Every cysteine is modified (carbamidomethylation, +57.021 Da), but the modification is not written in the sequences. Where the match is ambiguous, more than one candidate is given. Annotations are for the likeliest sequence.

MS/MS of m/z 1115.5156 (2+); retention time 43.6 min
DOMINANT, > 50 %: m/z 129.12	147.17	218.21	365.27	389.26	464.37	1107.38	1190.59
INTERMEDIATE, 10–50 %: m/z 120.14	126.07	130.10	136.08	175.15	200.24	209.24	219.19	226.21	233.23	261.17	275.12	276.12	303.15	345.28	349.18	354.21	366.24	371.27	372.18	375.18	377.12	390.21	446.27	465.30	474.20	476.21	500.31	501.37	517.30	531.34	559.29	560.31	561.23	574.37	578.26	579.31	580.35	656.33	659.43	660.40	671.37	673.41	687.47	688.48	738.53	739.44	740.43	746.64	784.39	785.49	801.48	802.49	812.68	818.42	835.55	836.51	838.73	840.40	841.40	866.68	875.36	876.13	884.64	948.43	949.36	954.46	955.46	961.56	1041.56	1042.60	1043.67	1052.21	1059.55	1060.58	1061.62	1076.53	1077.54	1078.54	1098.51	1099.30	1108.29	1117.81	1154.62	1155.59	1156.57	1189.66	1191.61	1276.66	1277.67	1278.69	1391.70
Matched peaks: y3 at 365.27; precursor-NH3^2 at 1107.38; y2 at 218.21; y1-H2O at 129.12; b3 at 389.26; y1 at 147.17; y4 at 464.37; b3-H2O at 371.27; b6 at 687.47; b18^2 or y18-H2O^2 at 1042.60; imm(Y) at 136.08; b9 at 1076.53; b10 at 1189.66; y3+i at 366.24; b2 at 226.21; y9 at 1041.56; b4-NH3 at 500.31; y5 at 579.31; y6 at 739.44; y4-H2O at 446.27; b11 at 1276.66; y10 at 1154.62; imm(F) at 120.14; y4+i at 465.30; y7 at 840.40; b9-NH3 at 1059.55; b7 at 801.48; a6 at 659.43; y8 at 954.46; b4 at 517.30; y6+i at 740.43; b5 at 574.37; b8 at 961.56; b2-NH3 at 209.24; b7-NH3 at 784.39; y2-H2O at 200.24; b9-NH3+i at 1060.58
Putative IDs:
1. KPYQGINCDLSNTCDVFAK, probability 99%
Elemental formula: C95H148N26O32S2
Error: -1.3 ppm
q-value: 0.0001
Taxon: Exaiptasia diaphana
Residues whose order the peaks leave open: K1-P2

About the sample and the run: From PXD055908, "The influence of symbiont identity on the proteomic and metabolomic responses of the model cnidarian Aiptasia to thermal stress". organism=Exaiptasia diaphana. The sample: material: host tissue fraction (symbionts removed). Proteolysis was carried out with trypsin. MS/MS on Orbitrap Fusion Lumos, fragmentation by HCD. Expect fragment mass errors of up to 0.5 m/z.